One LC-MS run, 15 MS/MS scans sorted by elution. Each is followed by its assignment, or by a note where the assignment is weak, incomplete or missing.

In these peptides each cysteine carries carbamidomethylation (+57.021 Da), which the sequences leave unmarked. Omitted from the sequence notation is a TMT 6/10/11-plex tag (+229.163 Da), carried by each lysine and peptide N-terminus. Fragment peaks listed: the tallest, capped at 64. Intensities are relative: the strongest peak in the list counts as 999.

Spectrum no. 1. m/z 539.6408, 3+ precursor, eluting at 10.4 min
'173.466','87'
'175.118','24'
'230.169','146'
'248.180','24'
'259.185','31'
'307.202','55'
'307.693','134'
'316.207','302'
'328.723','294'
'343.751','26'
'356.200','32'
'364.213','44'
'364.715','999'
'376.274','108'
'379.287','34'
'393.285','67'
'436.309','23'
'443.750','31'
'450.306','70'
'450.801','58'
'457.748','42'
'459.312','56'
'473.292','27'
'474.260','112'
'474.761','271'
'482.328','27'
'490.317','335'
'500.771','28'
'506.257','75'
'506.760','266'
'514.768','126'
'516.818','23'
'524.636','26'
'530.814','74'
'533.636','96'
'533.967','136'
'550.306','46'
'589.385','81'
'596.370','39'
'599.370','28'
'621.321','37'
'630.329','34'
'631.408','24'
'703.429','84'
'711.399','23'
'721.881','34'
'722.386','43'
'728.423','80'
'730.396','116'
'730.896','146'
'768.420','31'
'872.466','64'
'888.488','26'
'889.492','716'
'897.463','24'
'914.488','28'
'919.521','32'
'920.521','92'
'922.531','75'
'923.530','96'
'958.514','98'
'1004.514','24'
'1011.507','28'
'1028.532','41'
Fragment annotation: 376.274 = y1, 490.317 = y2, 589.385 = y3, 703.429 = y4, 889.492 = y6, 1004.514 = y7, 307.202 = b3^2+, 728.423 = b4, 364.715 = b4^2+, 914.488 = b6, 457.748 = b6^2+, 1028.532 = b7, 514.768 = b7^2+, 621.321 = b9^2+, 473.292 = y2-NH3, 872.466 = y6-NH3, 482.328 = b2-NH3, 596.370 = b3-NH3, 711.399 = b4-NH3, 356.200 = b4-NH3^2+, 768.420 = b5-NH3, 897.463 = b6-NH3, 1011.507 = b7-NH3, 506.257 = b7-NH3^2+, 533.636 = p-H2O^3+, 533.967 = p-NH3^3+, 230.169 = whole tag
Rank 1: RLNN[+0.9840]GENVNK (confidence 0.99)
Monoisotopic mass: 1615.9048 Da
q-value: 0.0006
Taxon: Chaetomium thermophilum
Measured neutral mass: 1615.901 Da

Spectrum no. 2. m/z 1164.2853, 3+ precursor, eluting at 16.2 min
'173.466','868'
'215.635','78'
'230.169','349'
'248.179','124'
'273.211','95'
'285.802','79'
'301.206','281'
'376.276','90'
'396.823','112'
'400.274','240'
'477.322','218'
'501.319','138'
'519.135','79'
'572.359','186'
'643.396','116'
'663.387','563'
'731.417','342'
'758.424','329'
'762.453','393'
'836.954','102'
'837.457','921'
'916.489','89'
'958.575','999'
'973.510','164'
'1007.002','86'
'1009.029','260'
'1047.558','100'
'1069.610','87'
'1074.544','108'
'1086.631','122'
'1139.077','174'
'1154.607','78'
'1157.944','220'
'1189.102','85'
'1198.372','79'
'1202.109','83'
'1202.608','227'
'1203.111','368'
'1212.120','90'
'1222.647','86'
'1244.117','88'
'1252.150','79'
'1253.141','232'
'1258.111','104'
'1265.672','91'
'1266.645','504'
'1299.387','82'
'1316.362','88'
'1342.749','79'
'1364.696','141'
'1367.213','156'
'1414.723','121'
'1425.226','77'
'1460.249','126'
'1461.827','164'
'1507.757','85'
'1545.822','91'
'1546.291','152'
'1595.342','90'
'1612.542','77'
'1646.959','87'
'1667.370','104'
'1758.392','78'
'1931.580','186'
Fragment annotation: 376.276 = y1, 477.322 = y2, 663.387 = y4, 762.453 = y5, 958.575 = y7, 1086.631 = y8, 1342.749 = y10, 836.954 = y13^2+, 1265.672 = y20^2+, 301.206 = b1, 400.274 = b2, 501.319 = b3, 572.359 = b4, 643.396 = b5, 758.424 = b6, 1047.558 = b9, 1461.827 = b11, 731.417 = b11^2+, 837.457 = b13^2+, 973.510 = b16^2+, 1009.029 = b17^2+, 1074.544 = b18^2+, 1202.608 = b20^2+, 1266.645 = b21^2+, 1364.696 = b23^2+, 1069.610 = y8-NH3, 1258.111 = b21-NH3^2+, 273.211 = a1, 1157.944 = p-H2O^3+, 230.169 = whole tag, 1203.111 = b20^2+ iso1
Rank 1: AVTAADTTSGKPN[+0.9840]GSQAMQQQPVVGETK picked at isotope +1 (confidence 0.90)
Monoisotopic mass: 3488.8389 Da
Taxon: Chaetomium thermophilum
Measured neutral mass: 3489.834 Da (M+1 peak)

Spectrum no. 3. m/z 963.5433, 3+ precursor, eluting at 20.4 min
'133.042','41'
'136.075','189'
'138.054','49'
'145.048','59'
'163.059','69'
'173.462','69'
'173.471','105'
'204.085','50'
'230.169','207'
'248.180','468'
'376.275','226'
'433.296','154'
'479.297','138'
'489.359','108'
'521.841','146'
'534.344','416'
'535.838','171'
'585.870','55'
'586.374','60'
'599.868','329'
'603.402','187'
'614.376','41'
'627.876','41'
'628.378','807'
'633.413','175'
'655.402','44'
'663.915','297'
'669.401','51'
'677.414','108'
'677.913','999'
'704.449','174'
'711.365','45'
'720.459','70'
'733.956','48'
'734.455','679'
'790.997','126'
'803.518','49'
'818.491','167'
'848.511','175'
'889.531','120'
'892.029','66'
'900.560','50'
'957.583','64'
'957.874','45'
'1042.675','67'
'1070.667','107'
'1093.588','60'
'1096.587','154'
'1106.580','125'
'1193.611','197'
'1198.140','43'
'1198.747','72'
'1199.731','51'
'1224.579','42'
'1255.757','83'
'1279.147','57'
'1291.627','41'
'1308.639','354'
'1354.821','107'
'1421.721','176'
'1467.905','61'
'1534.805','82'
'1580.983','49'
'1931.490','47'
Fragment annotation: 376.275 = y1, 433.296 = y2, 534.344 = y3, 633.413 = y4, 704.449 = y5, 818.491 = y6, 889.531 = y7, 1106.580 = y9, 1193.611 = y10, 1308.639 = y11, 1421.721 = y12, 711.365 = y12^2+, 1534.805 = y13, 900.560 = b4, 957.583 = b5, 479.297 = b5^2+, 1070.667 = b6, 535.838 = b6^2+, 599.868 = b7^2+, 1255.757 = b8, 628.378 = b8^2+, 1354.821 = b9, 677.913 = b9^2+, 1467.905 = b10, 734.455 = b10^2+, 1580.983 = b11, 790.997 = b11^2+, 848.511 = b12^2+, 892.029 = b13^2+, 669.401 = b9-NH3^2+, 1042.675 = a6, 957.874 = p-NH3^3+, 133.042 = immonium C(cam), 230.169 = whole tag
Rank 1: KANQGIQGVIIN[+0.9840]SGCANAVTGK (confidence 0.99)
Monoisotopic mass: 2887.6158 Da
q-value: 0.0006
Taxon: Chaetomium thermophilum
Measured neutral mass: 2887.608 Da

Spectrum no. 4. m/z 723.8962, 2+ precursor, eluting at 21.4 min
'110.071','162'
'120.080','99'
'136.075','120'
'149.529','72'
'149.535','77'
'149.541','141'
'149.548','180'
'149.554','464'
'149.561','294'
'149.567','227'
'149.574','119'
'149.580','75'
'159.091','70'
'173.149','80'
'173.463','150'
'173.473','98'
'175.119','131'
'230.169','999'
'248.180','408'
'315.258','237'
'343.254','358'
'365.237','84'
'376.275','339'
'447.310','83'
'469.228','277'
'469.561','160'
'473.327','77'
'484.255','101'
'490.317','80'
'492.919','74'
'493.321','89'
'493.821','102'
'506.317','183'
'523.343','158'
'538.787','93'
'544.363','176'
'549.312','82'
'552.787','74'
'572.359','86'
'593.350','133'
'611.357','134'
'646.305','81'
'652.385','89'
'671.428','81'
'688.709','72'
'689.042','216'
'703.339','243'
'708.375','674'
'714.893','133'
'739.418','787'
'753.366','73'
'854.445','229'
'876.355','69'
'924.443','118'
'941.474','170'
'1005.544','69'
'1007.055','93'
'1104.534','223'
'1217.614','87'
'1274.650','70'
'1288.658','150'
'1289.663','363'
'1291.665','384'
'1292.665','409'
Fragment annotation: 376.275 = y1, 523.343 = y2, 652.385 = y3, 739.418 = y4, 854.445 = y5, 941.474 = y6, 1104.534 = y7, 343.254 = b1, 506.317 = b2, 593.350 = b3, 708.375 = b4, 924.443 = b6, 315.258 = a1, 714.893 = p-H2O^2+, 120.080 = immonium F, 136.075 = immonium Y, 230.169 = whole tag
Rank 1: LYSN[+0.9840]SEFK (confidence 0.99)
Monoisotopic mass: 1445.7808 Da
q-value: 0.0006
Taxon: Chaetomium thermophilum
Measured neutral mass: 1445.778 Da

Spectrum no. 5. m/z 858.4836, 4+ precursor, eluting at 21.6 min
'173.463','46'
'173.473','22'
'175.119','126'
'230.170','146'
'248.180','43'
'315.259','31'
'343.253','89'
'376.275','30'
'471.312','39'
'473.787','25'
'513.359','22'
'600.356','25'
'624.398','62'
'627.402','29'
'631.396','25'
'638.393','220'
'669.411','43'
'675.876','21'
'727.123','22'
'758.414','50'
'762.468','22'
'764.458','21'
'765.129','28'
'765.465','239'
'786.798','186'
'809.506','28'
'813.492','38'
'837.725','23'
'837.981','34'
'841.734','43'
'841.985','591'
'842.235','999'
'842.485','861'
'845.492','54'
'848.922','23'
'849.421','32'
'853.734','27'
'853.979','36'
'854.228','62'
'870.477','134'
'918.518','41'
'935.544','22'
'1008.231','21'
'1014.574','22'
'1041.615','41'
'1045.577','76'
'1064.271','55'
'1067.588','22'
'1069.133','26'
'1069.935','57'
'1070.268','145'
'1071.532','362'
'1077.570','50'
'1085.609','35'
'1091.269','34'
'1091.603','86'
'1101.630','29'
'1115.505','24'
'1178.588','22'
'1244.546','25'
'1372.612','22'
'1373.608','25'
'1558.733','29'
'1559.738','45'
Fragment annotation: 175.119 = y1, 758.414 = y8, 1071.532 = y11, 870.477 = y15^2+, 1077.570 = y19^2+, 343.253 = b1, 513.359 = b3, 627.402 = b4, 918.518 = b6, 638.393 = b7^2+, 845.492 = b11^2+, 786.798 = b15^3+, 1085.609 = b25^3+, 1045.577 = y19-CH4SO^2+, 315.259 = a1, 841.985 = p-CH4SO^4+, 853.734 = p-NH3^4+, 669.411 = int. PVKD, 230.170 = whole tag, 842.235 = p-CH4SO^4+ iso1, 842.485 = p-CH4SO^4+ iso2, 853.979 = p-NH3^4+ iso1, 854.228 = p-NH3^4+ iso2
Rank 1: IGINYQKPM[+15.9949]AVPVKDPSEGGLAAVDR picked at isotope +2 (confidence 0.90)
Monoisotopic mass: 3427.9106 Da
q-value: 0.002
Taxon: Chaetomium thermophilum
Measured neutral mass: 3429.905 Da (M+2 peak)

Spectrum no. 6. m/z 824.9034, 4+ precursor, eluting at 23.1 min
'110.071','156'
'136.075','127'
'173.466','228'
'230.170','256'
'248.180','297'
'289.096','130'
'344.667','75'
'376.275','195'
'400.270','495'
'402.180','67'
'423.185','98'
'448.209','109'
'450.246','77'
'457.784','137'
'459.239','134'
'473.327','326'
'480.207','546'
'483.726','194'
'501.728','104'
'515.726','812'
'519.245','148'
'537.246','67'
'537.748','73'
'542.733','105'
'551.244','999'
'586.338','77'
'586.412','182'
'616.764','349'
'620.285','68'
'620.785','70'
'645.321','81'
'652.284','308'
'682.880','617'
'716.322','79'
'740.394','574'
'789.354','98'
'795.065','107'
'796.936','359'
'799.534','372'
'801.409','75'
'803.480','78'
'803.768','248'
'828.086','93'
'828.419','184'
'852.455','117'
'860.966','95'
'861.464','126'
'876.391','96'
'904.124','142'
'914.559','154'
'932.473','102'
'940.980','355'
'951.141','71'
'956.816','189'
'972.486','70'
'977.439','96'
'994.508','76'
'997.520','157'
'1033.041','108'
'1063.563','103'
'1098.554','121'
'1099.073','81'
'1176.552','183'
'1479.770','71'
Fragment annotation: 376.275 = y1, 586.412 = y3, 799.534 = y5, 400.270 = y5^2+, 914.559 = y6, 457.784 = y6^2+, 682.880 = y10^2+, 716.322 = b4, 423.185 = b5^2+, 480.207 = b6^2+, 515.726 = b7^2+, 551.244 = b8^2+, 616.764 = b9^2+, 652.284 = b10^2+, 542.733 = b8-NH3^2+, 289.096 = int. CQ, 402.180 = int. ICQ, 110.071 = immonium H, 136.075 = immonium Y, 230.170 = whole tag
Rank 1: M[+15.9949]DSHENAAMAICQLNGYMVN[+0.9840]GRPLK picked at isotope +1 (confidence 0.90)
Monoisotopic mass: 3294.6023 Da
Taxon: Chaetomium thermophilum
Measured neutral mass: 3295.584 Da (M+1 peak)

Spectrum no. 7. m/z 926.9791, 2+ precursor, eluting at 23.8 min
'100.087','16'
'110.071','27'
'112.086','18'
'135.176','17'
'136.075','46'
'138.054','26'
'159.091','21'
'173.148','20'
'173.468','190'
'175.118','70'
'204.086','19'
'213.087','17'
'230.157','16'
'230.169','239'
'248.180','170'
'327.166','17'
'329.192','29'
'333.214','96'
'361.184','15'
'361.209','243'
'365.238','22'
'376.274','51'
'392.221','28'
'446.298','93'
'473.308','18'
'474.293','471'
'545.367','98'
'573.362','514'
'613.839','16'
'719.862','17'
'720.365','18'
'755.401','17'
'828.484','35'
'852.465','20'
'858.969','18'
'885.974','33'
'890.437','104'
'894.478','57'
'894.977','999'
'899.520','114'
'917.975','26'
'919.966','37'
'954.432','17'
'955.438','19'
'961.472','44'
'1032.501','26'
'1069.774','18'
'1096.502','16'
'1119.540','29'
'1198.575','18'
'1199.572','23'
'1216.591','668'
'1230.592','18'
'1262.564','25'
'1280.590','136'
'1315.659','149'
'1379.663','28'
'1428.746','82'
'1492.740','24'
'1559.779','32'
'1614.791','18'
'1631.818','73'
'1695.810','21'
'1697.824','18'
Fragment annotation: 175.118 = y1, 954.432 = y8, 1096.502 = y10, 1280.590 = y12, 1379.663 = y13, 1492.740 = y14, 361.209 = b1, 474.293 = b2, 573.362 = b3, 828.484 = b6, 899.520 = b7, 329.192 = y3-CH4SO, 890.437 = y8-CH4SO, 961.472 = y9-CH4SO, 1032.501 = y10-CH4SO, 1119.540 = y11-CH4SO, 1216.591 = y12-CH4SO, 1315.659 = y13-CH4SO, 1428.746 = y14-CH4SO, 333.214 = a1, 446.298 = a2, 545.367 = a3, 894.977 = p-CH4SO^2+, 917.975 = p-H2O^2+, 327.166 = int. PSAA, 112.086 = immonium R-NH3, 230.169 = whole tag, 955.438 = y8 iso1
Rank 1: MIVPSAAPTFSEAM[+15.9949]R (confidence 0.99)
Monoisotopic mass: 1851.9426 Da
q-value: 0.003
Taxon: Chaetomium thermophilum
Measured neutral mass: 1851.944 Da

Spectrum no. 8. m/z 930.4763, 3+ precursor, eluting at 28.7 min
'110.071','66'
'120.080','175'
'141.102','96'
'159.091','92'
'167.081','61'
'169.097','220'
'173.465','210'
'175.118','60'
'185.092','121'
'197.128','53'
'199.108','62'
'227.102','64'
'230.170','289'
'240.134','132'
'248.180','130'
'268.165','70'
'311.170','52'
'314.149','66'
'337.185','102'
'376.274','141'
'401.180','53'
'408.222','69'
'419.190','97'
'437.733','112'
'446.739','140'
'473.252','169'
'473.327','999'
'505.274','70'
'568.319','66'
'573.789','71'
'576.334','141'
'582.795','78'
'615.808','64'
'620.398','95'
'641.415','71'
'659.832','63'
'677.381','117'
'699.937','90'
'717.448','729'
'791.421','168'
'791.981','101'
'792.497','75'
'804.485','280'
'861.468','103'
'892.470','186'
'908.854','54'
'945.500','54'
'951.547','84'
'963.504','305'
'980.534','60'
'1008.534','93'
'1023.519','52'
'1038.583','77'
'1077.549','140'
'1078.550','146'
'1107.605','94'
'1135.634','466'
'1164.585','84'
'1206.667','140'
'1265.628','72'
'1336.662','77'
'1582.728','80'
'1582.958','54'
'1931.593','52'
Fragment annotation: 376.274 = y1, 473.327 = y2, 620.398 = y3, 717.448 = y4, 804.485 = y5, 951.547 = y6, 1038.583 = y7, 1135.634 = y8, 568.319 = y8^2+, 1206.667 = y9, 576.334 = b3, 677.381 = b4, 791.421 = b5, 892.470 = b6, 963.504 = b7, 1077.549 = b8, 1164.585 = b9, 1265.628 = b10, 1336.662 = b11, 1582.728 = b13, 945.500 = b7-H2O, 141.102 = int. AP-CO, 167.081 = int. PS-H2O, 169.097 = int. AP, 185.092 = int. PS, 419.190 = int. PSFS, 120.080 = immonium F, 230.170 = whole tag, 1078.550 = b8 iso1
Rank 1: AFQTNTANSTAMDAPSFSPFPK picked at isotope +1 (confidence 0.99)
Monoisotopic mass: 2787.3944 Da
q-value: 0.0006
Taxon: Chaetomium thermophilum
Measured neutral mass: 2788.407 Da (M+1 peak)

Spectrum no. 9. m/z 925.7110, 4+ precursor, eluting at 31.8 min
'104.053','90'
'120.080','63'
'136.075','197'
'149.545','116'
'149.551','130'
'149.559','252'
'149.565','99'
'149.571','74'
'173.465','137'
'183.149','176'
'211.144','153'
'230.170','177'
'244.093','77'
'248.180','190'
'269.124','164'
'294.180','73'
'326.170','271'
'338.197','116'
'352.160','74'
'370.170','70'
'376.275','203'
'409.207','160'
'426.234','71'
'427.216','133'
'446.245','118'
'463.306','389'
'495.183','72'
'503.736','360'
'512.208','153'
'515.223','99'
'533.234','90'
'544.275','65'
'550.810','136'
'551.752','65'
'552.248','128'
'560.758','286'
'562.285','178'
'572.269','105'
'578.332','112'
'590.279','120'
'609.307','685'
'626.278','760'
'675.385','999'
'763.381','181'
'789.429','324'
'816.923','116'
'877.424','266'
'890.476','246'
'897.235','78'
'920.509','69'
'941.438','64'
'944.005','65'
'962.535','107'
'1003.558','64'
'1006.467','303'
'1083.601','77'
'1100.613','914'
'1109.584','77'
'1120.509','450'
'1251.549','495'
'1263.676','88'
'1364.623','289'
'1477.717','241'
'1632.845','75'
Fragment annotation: 376.275 = y1, 463.306 = y2, 578.332 = y3, 675.385 = y4, 338.197 = y4^2+, 789.429 = y5, 890.476 = y6, 1003.558 = y7, 1100.613 = y8, 550.810 = y8^2+, 1263.676 = y9, 1632.845 = y13, 816.923 = y13^2+, 446.245 = b2, 609.307 = b3, 763.381 = b5, 877.424 = b6, 1006.467 = b7, 1120.509 = b8, 1251.549 = b9, 1364.623 = b10, 1477.717 = b11, 183.149 = int. IP-CO, 211.144 = int. IP, 244.093 = int. NE, 269.124 = int. PGN, 326.170 = int. PLD, 370.170 = int. PGNT, 426.234 = int. PLTN, 427.216 = int. PLDT, 512.208 = int. PGNEN, 533.234 = int. PGNTY, 590.279 = int. PLDTY, 104.053 = immonium M, 136.075 = immonium Y, 230.170 = whole tag
Rank 1: TDYPGNENMIIPLDTYPGNTYPLTNPDSK picked at isotope +1 (confidence 0.99)
Monoisotopic mass: 3697.8227 Da
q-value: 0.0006
Taxon: Chaetomium thermophilum
Measured neutral mass: 3698.815 Da (M+1 peak)

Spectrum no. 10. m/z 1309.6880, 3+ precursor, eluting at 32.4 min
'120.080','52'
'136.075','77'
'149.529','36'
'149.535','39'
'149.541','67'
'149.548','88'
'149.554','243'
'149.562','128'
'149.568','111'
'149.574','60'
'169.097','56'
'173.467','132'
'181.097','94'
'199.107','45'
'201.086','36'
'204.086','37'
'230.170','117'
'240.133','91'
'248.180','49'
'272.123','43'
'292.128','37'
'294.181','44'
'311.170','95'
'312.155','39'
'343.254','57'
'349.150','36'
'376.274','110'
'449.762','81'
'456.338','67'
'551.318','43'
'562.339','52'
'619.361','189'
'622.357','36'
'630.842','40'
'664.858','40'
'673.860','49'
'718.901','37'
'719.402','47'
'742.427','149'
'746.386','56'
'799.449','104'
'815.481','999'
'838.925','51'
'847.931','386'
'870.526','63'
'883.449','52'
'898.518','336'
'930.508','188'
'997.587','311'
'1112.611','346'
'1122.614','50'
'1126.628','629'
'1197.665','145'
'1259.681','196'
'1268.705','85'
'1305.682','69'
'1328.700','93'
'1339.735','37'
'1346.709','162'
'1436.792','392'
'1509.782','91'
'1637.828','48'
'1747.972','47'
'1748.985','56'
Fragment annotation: 376.274 = y1, 562.339 = y3, 619.361 = y4, 815.481 = y6, 930.508 = y7, 1126.628 = y9, 1197.665 = y10, 1268.705 = y11, 1339.735 = y12, 1436.792 = y13, 718.901 = y13^2+, 1747.972 = y16, 343.254 = b1, 456.338 = b2, 742.427 = b5, 799.449 = b6, 898.518 = b7, 997.587 = b8, 1112.611 = b9, 1259.681 = b10, 1346.709 = b11, 1509.782 = b12, 1637.828 = b13, 1328.700 = b11-H2O, 870.526 = a7, 169.097 = int. AP, 181.097 = int. PT-H2O, 199.107 = int. PT, 201.086 = int. AE, 240.133 = int. AAP, 272.123 = int. DGV, 292.128 = int. YQ, 311.170 = int. AAAP, 312.155 = int. PVD, 349.150 = int. YQG, 551.318 = int. PTLPAA, 120.080 = immonium F, 136.075 = immonium Y, 230.170 = whole tag, 719.402 = y13^2+ iso1, 1748.985 = y16 iso1
Rank 1: LIGNDGVVDFSYQGAAEAAAPTLPAAAPVDPVGGEK picked at isotope +1 (confidence 0.99)
Monoisotopic mass: 3925.0515 Da
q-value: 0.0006
Taxon: Chaetomium thermophilum
Measured neutral mass: 3926.042 Da (M+1 peak)

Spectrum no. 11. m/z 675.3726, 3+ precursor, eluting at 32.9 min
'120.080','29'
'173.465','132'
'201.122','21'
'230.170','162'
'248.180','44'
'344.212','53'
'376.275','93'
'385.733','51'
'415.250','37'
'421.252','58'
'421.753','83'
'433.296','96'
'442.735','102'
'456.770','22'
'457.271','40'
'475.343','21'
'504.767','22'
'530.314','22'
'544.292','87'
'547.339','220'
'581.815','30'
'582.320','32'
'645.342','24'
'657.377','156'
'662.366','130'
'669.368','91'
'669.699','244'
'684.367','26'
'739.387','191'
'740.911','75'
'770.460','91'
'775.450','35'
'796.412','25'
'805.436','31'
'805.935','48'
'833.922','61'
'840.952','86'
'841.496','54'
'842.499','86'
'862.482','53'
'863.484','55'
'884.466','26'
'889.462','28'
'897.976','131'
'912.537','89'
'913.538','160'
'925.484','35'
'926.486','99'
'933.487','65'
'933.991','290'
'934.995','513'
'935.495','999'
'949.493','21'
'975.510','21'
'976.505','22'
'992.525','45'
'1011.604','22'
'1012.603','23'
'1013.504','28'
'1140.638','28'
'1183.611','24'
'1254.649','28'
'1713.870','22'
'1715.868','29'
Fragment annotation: no assignments
Rank 1: not identified
Measured neutral mass: 2023.096 Da

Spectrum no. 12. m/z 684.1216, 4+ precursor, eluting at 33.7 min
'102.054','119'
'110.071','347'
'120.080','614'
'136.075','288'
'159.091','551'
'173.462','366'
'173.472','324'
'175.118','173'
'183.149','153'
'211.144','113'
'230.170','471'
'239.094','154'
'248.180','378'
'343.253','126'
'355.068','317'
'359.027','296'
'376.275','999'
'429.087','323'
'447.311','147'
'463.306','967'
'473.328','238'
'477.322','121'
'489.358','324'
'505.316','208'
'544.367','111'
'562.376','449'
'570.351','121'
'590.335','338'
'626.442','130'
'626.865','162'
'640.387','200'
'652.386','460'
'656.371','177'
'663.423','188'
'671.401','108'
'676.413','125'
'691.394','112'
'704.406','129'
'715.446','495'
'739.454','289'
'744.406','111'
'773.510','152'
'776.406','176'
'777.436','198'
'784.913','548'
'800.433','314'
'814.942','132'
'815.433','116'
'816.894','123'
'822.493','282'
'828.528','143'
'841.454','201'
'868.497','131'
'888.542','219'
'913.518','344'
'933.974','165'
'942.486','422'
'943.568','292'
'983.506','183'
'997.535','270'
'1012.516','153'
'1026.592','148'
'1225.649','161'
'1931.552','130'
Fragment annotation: 376.275 = y1, 463.306 = y2, 562.376 = y3, 663.423 = y4, 343.253 = b1, 626.442 = b4, 773.510 = b5, 888.542 = b6, 626.865 = b9^2+, 784.913 = b12^2+, 841.454 = b13^2+, 942.486 = b15^2+, 544.367 = y3-H2O, 776.406 = b12-NH3^2+, 933.974 = b15-NH3^2+, 110.071 = immonium H, 120.080 = immonium F, 159.091 = immonium W, 230.170 = whole tag
Rank 1: LGILFDHLNNSDLSDWTVSK picked at isotope +1 (confidence 0.99)
Monoisotopic mass: 2731.4587 Da
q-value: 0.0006
Taxon: Chaetomium thermophilum
Measured neutral mass: 2732.457 Da (M+1 peak)

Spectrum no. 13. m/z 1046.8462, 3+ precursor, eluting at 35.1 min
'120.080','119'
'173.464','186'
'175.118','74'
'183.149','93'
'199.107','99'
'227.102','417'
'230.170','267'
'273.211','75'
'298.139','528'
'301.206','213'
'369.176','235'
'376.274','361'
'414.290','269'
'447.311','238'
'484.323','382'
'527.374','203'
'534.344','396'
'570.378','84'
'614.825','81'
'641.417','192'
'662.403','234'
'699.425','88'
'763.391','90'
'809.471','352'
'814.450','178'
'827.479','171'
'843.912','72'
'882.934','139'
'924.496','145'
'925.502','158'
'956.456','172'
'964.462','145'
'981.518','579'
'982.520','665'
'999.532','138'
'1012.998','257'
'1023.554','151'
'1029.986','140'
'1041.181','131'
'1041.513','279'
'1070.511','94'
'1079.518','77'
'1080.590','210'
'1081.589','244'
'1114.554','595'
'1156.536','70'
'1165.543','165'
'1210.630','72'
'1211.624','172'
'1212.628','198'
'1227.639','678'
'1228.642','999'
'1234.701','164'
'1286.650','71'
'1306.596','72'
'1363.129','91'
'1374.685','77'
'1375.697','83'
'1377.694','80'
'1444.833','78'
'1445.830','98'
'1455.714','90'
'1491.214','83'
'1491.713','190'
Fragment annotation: 376.274 = y1, 447.311 = y2, 534.344 = y3, 662.403 = y4, 809.471 = y5, 924.496 = y6, 981.518 = y7, 1080.590 = y8, 1211.624 = y9, 1374.685 = y10, 956.456 = y15^2+, 1012.998 = y16^2+, 1070.511 = y17^2+, 1156.536 = y19^2+, 1306.596 = y22^2+, 1363.129 = y23^2+, 301.206 = b1, 414.290 = b2, 527.374 = b3, 641.417 = b4, 827.479 = b6, 999.532 = b8, 1114.554 = b9, 1227.639 = b10, 273.211 = a1, 1041.181 = p-NH3^3+, 120.080 = immonium F, 230.170 = whole tag, 925.502 = y6 iso1, 982.520 = y7 iso1, 1041.513 = p-NH3^3+ iso1, 1081.589 = y8 iso1, 1212.628 = y9 iso1, 1228.642 = b10 iso1, 1375.697 = y10 iso1
Rank 1: AILNGEGDDLPEAAFYMVGDFQSAK with a sodium ion in place of a proton (+21.982 Da); the site is not settled (confidence 0.90)
Taxon: Chaetomium thermophilum
Measured neutral mass: 3137.517 Da

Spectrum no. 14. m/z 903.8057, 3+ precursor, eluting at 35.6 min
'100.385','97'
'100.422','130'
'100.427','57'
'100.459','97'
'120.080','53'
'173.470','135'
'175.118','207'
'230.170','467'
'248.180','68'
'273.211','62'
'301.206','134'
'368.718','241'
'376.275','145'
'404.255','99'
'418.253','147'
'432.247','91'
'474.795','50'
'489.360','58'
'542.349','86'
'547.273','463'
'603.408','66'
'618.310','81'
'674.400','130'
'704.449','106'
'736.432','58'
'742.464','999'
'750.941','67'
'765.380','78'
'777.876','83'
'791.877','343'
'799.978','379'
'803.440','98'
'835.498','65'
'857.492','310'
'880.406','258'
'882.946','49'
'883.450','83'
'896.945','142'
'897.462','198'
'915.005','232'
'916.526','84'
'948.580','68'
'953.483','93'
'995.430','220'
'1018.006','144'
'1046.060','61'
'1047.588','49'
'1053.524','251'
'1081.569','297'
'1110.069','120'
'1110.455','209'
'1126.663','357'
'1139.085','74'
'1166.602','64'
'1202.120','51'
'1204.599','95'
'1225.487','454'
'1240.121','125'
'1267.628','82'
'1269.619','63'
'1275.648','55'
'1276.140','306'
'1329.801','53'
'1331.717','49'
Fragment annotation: 175.118 = y1, 674.400 = y6, 803.440 = y7, 916.526 = y8, 1126.663 = y10, 742.464 = y11^2+, 799.978 = y12^2+, 857.492 = y13^2+, 915.005 = y14^2+, 1046.060 = y16^2+, 1081.569 = y17^2+, 1139.085 = y18^2+, 1204.599 = y19^2+, 301.206 = b1, 432.247 = b2, 547.273 = b3, 618.310 = b4, 765.380 = b5, 880.406 = b6, 995.430 = b7, 1110.455 = b8, 1225.487 = b9, 791.877 = b10^2+, 896.945 = b12^2+, 953.483 = b13^2+, 1018.006 = b14^2+, 1053.524 = b15^2+, 1110.069 = b16^2+, 1166.602 = b17^2+, 1202.120 = b18^2+, 273.211 = a1, 404.255 = a2, 897.462 = p-H2O^3+, 120.080 = immonium F, 230.170 = whole tag
Rank 1: AMDAFDDDDKPLIEALLAMR picked at isotope +1 (confidence 0.99)
Monoisotopic mass: 2707.3967 Da
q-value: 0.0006
Taxon: Chaetomium thermophilum
Measured neutral mass: 2708.395 Da (M+1 peak)

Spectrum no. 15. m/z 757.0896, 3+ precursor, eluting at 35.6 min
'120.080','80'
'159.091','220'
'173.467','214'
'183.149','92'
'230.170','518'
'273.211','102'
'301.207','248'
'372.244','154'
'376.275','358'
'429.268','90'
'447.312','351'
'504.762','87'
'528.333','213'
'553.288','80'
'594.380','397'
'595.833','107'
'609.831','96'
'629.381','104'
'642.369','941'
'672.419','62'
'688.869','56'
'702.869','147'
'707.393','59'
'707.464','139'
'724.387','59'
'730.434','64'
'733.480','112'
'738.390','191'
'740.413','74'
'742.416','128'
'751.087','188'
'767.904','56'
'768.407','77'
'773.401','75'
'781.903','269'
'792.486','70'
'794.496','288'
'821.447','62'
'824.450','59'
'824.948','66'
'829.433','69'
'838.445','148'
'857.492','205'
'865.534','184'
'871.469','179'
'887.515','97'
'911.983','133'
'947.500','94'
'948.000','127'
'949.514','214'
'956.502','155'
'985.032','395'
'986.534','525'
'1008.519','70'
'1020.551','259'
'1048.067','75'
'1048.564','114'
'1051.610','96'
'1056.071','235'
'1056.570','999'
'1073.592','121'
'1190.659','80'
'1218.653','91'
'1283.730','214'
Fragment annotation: no assignments
Rank 1: not identified
Measured neutral mass: 2268.247 Da

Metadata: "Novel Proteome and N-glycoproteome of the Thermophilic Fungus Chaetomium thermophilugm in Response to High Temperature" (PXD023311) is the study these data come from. Sample organism: Thermochaetoides thermophila. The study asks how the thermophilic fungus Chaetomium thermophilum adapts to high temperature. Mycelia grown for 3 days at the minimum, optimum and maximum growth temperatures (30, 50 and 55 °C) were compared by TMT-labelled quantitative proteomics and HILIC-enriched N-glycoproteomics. Experimental condition: strain: CGMCC 3.17990; material: mycelium; medium: CCM medium; time: 3 days growth; temperature: 30, 50 and 55 °C mixed in one TMT set; fraction: 16. Digestion: trypsin. How were the spectra acquired? On Q Exactive Plus, using HCD.